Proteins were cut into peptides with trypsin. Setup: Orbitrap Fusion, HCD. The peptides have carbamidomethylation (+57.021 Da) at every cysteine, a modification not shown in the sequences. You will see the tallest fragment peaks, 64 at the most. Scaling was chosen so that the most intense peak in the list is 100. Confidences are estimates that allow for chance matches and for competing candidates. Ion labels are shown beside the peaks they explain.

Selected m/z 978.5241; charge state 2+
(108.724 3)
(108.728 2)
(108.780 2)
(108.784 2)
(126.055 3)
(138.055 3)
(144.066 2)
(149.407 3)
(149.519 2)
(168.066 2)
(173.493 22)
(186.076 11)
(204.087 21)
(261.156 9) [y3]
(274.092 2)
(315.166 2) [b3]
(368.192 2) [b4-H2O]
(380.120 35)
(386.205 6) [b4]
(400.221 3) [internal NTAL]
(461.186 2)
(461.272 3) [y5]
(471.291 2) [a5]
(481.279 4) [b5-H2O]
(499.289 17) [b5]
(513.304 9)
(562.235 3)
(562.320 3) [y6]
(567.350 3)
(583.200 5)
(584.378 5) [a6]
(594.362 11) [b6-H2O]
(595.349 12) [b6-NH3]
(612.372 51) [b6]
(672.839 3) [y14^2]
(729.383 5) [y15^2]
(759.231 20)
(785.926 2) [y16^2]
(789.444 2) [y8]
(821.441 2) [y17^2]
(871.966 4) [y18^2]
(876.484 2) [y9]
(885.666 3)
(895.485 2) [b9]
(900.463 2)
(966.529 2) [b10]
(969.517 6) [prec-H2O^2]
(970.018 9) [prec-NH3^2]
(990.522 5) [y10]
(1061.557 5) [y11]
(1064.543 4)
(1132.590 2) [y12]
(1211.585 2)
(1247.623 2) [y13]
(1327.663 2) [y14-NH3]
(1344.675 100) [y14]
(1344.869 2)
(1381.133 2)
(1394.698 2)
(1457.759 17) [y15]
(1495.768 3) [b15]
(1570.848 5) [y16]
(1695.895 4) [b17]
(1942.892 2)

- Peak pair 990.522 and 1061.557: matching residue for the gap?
  The interval measures 71.035 and matches alanine (A), residue mass 71.037.

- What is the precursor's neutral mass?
  Neutral mass: 1955.034 Da; formula: (m/z − 1.00728) × 2.

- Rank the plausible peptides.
  VNTALLPDAANSNITSIGGK
Confidence: almost certain, 99%

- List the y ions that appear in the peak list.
  y3, y5, y6, y8, y9, y10, y11, y12, y13, y14, y15, y16, y17 and y18.

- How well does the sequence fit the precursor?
  The theoretical value, m/z 978.5235, yields a relative error of +0.7 ppm.

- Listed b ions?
  b3, b4, b5, b6, b9, b10, b15 and b17.